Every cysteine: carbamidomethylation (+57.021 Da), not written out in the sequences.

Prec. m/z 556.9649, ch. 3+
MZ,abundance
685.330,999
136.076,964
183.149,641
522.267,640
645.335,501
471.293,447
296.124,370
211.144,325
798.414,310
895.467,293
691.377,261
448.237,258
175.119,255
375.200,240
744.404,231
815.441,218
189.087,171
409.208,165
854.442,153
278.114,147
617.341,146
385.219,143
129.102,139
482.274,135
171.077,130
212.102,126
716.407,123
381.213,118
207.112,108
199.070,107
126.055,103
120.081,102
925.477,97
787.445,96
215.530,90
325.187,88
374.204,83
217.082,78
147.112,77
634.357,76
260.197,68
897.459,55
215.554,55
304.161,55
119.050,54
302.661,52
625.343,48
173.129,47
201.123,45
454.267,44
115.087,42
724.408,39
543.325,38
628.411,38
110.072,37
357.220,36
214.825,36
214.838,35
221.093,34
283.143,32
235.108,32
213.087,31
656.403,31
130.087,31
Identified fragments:
120.081	b2-NH3++
129.102	y1-H2O
130.087	y1-NH3
136.076	immonium Y
147.112	y1
260.197	y2
325.187	int(PNL)
385.219	b3
454.267	y4-NH3
471.293	y4
482.274	b4
617.341	a5
634.357	y5
645.335	b5
691.377	y6
716.407	a6
744.404	b6
787.445	a7
798.414	b7-NH3
815.441	b7
854.442	y7
925.477	y8
Call: RVEPYVAYGYPNLK
Estimated confidence: 99%
Mods: none; Molecular formula: C79H117N19O21; Calculated monoisotopic mass: 1667.8671 Da; Bond coverage: 10 of 13; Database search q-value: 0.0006
Likely co-fragmented peptide: ESPLYFAER [z=2] - y1 175.119, b2 217.082, y2 304.161, y3 375.200, y4 522.267, y5 685.330, y7 895.467

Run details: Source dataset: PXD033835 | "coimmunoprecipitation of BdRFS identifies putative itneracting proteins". The sample originates from Brachypodium distachyon. Sample details: material: leaf; health: healthy; extract: co-immunoprecipitation eluate, in-gel trypsin digest. Protease for the digest: trypsin. Measured on Q Exactive HF (HCD).